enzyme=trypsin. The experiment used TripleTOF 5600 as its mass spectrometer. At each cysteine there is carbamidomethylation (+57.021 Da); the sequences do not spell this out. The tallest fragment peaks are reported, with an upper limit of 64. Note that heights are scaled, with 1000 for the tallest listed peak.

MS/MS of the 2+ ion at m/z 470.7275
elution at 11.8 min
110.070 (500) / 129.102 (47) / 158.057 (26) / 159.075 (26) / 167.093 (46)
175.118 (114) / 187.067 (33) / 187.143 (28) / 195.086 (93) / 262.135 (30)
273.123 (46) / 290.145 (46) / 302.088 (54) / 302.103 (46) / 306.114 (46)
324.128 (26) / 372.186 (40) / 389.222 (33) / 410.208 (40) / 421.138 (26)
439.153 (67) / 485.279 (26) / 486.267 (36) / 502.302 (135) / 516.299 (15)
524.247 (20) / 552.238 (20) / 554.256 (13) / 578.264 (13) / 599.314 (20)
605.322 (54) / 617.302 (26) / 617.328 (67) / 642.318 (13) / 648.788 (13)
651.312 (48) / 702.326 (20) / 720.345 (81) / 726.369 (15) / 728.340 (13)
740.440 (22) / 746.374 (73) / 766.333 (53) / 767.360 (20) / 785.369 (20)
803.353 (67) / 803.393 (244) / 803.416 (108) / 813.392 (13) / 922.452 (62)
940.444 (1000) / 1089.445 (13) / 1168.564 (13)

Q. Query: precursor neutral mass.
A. Using (m/z − 1.00728) × 2, the mass is 939.440 Da.

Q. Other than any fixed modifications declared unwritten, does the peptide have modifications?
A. No.

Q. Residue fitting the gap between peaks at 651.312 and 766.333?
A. The interval measures 115.021 and matches aspartate (D), residue mass 115.027.

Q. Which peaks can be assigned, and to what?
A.
- 175.118: y1
- 290.145: y2
- 389.222: y3
- 502.302: y4
- 617.328: y5
- 746.374: y6
- 803.393: y7
- 195.086: b2
- 324.128: b3
- 439.153: b4
- 552.238: b5
- 651.312: b6
- 766.333: b7
- 273.123: y2-NH3
- 372.186: y3-NH3
- 485.279: y4-NH3
- 599.314: y5-H2O
- 785.369: y7-H2O
- 306.114: b3-H2O
- 421.138: b4-H2O
- 167.093: a2
- 524.247: a5
- 940.444: parent
- 110.070: H immonium

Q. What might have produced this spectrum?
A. HGEDLVDR - 99%

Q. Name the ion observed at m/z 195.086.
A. The peak at m/z 195.086 is b2: the first 2 residues (HG), charge 1+.

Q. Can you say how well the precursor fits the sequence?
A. The expected m/z is 470.7278, making the error -0.6 ppm.